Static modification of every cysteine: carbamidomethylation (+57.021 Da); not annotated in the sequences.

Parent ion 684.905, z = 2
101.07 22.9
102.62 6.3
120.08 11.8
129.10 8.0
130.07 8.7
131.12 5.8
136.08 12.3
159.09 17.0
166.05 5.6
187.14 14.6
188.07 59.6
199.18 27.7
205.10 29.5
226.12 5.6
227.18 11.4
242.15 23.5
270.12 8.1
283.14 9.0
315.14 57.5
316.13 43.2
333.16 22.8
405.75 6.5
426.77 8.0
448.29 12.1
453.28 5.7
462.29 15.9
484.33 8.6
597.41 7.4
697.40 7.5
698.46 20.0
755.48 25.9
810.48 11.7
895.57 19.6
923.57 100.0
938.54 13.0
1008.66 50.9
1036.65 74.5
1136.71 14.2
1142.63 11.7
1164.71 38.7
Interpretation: LITRLTGPALQW
Confidence in the match: high, 99%
Modified residues: none
Formula: C64H105N17O16
Monoisotopic mass: 1367.7925 Da
Precursor neutral mass: 1367.795 Da
Residues whose order the peaks leave open: T3-R4
Annotated peaks: 205.10 = y1 +W; 333.16 = y2 +Q; 1142.63 = y10; 227.18 = b2 +LI; 484.33 = b4 +TR; 597.41 = b5 +L; 698.46 = b6 +T; 755.48 = b7 +G; 426.77 = b8^2+ +P; 923.57 = b9 +A; 462.29 = b9^2+; 1036.65 = b10 +L; 1164.71 = b11 +Q; 315.14 = y2-H2O; 316.13 = y2-NH3; 453.28 = b9-H2O^2+; 199.18 = a2; 895.57 = a9; 1008.66 = a10; 1136.71 = a11; 226.12 = int(GPA); 242.15 = int(LQ); 101.07 = imm Q; 159.09 = imm W

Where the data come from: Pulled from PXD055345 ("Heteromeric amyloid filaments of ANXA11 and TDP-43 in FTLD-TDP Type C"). Species: Homo sapiens. Recorded for this sample: material: prefrontal cortex, sarkosyl-insoluble filament extract; clinical group: FTLD-TDP type C; extract: sarkosyl-insoluble, chymotrypsin digest; fraction: 3. enzyme=chymotrypsin. Note that the data were acquired on Q Exactive Plus with HCD fragmentation.